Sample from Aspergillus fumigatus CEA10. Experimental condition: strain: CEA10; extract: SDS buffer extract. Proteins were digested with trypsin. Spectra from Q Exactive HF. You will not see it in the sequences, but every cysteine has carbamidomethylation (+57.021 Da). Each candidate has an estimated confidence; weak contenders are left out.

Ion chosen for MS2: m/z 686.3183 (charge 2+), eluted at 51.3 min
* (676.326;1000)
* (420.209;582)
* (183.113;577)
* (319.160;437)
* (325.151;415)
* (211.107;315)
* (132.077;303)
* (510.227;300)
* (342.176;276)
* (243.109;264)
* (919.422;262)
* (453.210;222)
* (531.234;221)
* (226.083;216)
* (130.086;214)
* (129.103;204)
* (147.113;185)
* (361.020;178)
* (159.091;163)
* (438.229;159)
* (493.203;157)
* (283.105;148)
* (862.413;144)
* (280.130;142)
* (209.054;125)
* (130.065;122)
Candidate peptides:
1) (-17.03)-QVNQGWGAQTGDK	99%
Modified residues: cyclisation to pyroglutamate on the N-terminus
Molecular formula: C58H86N18O21
Bonds covered: 8 of 12
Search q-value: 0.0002
Taxon: Aspergillus fumigatus
Neutral mass: 1370.622 Da
Order not fixed by the main ion series: Q1-V2, G7-Q9, G11-D12
Assigned peaks:
129.103	y1-H2O
130.086	y1-NH3
147.113	y1
159.091	imm(W)
183.113	a2
211.107	b2
243.109	internal-NQ
319.160	y3
325.151	b3
342.176	internal-VNQ
420.209	y4
453.210	b4
493.203	b5-NH3
510.227	b5
531.234	y5-NH3
676.326	y7
862.413	y8
919.422	y9